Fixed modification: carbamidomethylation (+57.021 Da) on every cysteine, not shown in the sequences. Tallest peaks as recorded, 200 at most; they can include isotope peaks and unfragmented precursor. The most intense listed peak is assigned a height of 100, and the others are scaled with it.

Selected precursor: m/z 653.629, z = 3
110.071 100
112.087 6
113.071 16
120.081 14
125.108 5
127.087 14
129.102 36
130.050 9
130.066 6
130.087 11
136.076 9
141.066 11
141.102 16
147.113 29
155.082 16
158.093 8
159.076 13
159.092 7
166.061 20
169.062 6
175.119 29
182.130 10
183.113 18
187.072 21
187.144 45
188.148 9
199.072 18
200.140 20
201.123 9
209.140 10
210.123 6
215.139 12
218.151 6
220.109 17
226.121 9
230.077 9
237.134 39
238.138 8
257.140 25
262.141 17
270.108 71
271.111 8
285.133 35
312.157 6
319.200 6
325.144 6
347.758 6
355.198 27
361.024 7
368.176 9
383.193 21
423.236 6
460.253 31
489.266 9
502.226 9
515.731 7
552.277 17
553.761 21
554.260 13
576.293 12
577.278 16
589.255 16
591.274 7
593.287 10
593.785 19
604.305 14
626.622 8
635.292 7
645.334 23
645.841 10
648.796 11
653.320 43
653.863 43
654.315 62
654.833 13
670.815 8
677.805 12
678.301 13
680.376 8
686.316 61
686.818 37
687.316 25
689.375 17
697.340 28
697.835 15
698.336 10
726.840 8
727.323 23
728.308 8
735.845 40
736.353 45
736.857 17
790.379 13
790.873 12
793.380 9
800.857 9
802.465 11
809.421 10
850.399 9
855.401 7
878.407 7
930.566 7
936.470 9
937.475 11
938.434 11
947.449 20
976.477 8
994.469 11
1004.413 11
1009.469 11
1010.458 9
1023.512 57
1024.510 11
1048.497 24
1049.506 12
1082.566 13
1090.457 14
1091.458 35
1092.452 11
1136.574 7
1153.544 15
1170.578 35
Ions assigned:
y(1): 175.119
y(3): 423.236
y(4): 552.277
y(5): 680.376
y(6): 809.421
y(7): 937.475
y(9): 1153.544
y(9)++: 577.278
y(12)++: 800.857
y(1)-NH3: 158.093
y(8)-H2O: 1048.497
b(2)-H2O: 210.123
a(2): 200.140
Imm-R-NH3: 112.087
Imm-F: 120.081
Imm-W: 159.092
y(8)-H2O M+1: 1049.506
Candidate: QVMNM(+15.99)WSEQEKETFR (70%); alternatively QVM(+15.99)NMWSEQEKETFR (20%)
The peaks do not settle the modification site.
Precursor neutral mass: 1957.865 Da

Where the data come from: Protein digestion was performed with trypsin. For these spectra the fragmentation method was HCD.